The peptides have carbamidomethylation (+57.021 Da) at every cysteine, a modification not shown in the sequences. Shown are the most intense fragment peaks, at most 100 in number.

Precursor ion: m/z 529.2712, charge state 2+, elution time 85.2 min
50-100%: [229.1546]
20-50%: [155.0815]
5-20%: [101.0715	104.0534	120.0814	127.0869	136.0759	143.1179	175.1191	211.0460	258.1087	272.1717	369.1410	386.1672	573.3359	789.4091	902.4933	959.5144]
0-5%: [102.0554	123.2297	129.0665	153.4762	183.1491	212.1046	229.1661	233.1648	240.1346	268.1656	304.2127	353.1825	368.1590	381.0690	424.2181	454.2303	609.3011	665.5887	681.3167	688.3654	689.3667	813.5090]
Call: unknown
Neutral mass: 1056.528 Da

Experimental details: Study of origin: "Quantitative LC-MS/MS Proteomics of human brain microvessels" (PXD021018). Species: Homo sapiens. The sample: material: brain microvessels; extract: tryptic peptides (FASP). Enzymatic digestion was performed using trypsin. Peptides were fragmented with HCD and the spectra were recorded on Q Exactive HF.